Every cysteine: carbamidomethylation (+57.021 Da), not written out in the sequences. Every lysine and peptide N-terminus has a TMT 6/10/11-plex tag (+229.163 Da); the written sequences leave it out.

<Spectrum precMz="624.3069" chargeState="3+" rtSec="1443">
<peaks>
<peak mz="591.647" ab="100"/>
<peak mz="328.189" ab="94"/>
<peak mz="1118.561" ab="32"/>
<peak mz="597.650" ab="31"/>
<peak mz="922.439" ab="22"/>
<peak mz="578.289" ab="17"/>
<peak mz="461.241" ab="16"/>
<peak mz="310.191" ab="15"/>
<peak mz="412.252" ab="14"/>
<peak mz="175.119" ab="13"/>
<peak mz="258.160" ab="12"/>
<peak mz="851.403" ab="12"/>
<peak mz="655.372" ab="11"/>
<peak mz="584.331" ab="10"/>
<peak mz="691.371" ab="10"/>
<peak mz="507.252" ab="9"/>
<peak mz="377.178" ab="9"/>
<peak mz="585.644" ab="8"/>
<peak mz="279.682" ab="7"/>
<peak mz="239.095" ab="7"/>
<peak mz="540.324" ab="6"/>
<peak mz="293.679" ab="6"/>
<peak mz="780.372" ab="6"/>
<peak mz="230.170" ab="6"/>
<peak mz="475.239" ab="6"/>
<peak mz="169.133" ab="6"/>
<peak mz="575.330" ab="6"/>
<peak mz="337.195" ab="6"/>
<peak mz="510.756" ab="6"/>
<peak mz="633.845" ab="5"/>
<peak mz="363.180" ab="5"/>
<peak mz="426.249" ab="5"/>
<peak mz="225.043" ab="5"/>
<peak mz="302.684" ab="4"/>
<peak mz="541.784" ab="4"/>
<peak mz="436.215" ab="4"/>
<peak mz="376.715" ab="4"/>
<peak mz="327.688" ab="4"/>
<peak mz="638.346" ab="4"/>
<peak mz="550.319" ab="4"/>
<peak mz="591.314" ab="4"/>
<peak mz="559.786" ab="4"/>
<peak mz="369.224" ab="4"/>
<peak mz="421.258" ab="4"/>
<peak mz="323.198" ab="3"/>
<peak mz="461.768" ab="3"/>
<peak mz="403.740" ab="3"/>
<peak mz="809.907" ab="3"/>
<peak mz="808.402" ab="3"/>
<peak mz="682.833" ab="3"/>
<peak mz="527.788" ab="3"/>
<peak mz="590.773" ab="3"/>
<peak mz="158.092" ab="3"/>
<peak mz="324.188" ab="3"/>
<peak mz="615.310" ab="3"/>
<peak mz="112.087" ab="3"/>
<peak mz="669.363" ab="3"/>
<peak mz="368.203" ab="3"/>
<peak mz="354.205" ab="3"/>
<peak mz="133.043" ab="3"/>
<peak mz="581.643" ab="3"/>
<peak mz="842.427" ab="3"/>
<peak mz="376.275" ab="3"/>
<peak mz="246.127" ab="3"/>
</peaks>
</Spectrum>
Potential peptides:
1. ERAS[+79.9663]PVACLAASSSR 0.99
PTMs: phosphorylation on S4
Molecular formula: C70[13C]4H129N23[15N]O28PS
Theoretical neutral mass: 1869.8971 Da
Share of listed intensity explained: 66%
Bonds covered: 10 of 14
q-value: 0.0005
From protein: Cyclin-dependent kinase 12 (cdk12, F1R6Y1)
Protein positions: 178-192
Organism: Danio rerio
Residues whose order the peaks leave open: E1-R2, P5-V6
Interpreted peaks: y1 = 175.119; y4 = 436.215; y5 = 507.252; y6 = 578.289; y7 = 691.371; y8 = 851.403; y9 = 922.439; y11 = 1118.561; y11(2+) = 559.786; b2(2+) = 258.160; b3(2+) = 293.679; b4(2+) = 377.178; b6(2+) = 475.239; b7(2+) = 510.756; b8(2+) = 590.773; b10(2+) = 682.833; y1-NH3 = 158.092; b4-H3PO4 = 655.372; b4-H3PO4(2+) = 328.189; b5-H3PO4(2+) = 376.715; b6-H3PO4(2+) = 426.249; b7-H3PO4(2+) = 461.768; b8-H3PO4(2+) = 541.784; b10-H3PO4(2+) = 633.845; b11-H3PO4(2+) = 669.363; parent-H3PO4(3+) = 591.647; immonium R-NH3 = 112.087; immonium C(cam) = 133.043; whole tag = 230.170

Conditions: Sample origin: Danio rerio. Liver lysis in 8 M urea, trypsin digestion, TMT labelling and pooling, high-pH reverse-phase fractionation into 6 fractions, IMAC phosphopeptide enrichment; nanoLC (EASY-nLC 1000) Q Exactive Plus DDA, HCD. The sample: material: liver; extract: IMAC phosphopeptide enrichment; tmt mix: wild type and elovl6 knockout livers. For digestion, trypsin was used. Tandem mass spectra were obtained on Q Exactive Plus by means of HCD fragmentation.